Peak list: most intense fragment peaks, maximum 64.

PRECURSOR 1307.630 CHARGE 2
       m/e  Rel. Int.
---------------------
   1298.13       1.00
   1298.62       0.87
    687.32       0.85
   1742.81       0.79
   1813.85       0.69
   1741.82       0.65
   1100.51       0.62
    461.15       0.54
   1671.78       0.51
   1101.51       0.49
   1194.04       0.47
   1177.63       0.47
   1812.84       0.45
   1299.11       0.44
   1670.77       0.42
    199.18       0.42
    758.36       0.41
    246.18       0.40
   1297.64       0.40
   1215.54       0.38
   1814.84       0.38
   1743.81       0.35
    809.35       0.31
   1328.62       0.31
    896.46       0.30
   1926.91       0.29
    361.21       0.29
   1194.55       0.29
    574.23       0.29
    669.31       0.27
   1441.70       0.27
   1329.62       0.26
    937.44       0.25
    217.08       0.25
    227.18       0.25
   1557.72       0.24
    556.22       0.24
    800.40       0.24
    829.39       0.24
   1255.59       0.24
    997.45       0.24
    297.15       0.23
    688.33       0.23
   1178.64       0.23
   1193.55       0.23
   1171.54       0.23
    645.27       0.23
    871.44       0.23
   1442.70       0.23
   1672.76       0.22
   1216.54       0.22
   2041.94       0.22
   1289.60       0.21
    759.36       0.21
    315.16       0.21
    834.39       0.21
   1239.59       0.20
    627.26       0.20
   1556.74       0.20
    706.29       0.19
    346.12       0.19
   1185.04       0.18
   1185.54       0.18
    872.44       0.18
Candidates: none found
Neutral mass: 2613.245 Da

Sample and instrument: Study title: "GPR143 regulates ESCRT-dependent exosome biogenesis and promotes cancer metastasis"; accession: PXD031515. The sample was sourced from Homo sapiens. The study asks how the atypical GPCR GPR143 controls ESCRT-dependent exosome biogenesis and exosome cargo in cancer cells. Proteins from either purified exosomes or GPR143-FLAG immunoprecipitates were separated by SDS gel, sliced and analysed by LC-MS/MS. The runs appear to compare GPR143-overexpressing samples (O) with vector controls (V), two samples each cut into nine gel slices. Measurements were performed with Q Exactive as the instrument. Fragment tolerance: 0.5 m/z.